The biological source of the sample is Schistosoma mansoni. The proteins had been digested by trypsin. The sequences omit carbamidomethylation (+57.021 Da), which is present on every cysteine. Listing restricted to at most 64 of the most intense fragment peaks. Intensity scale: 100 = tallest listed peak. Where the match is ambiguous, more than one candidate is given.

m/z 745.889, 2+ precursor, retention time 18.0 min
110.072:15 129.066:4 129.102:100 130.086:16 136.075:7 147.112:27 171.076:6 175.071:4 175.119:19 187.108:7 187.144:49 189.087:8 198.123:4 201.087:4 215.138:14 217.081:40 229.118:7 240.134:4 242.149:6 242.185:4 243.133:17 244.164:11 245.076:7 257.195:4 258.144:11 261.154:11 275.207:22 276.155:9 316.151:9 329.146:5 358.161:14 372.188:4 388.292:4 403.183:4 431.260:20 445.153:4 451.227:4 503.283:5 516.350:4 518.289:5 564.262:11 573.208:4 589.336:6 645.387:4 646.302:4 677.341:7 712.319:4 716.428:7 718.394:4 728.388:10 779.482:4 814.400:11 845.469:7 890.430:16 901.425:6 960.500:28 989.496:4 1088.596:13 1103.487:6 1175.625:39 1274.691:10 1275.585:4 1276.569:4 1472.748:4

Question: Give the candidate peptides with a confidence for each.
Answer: TDVSKDEAEQIKK [99%]

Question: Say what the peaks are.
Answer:
129.102,y1-H2O
130.086,y1-NH3
147.112,y1
189.087,a2
217.081,b2
257.195,y2-H2O
275.207,y2
316.151,b3
329.146,int(AEQ)
388.292,y3
403.183,b4
445.153,int(DEAE)
516.350,y4
645.387,y5
646.302,b6
716.428,y6
845.469,y7
960.500,y8
1088.596,y9
1103.487,b10
1175.625,y10
1274.691,y11

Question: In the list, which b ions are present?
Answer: b2, b3, b4, b6 and b10.

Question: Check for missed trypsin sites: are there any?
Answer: No cut occurred after K5 and K12, so the count is 2.

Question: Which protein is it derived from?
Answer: Mitochondrial 60S ribosomal protein L7/L12,putative (G4LVG9), residues 157 to 169.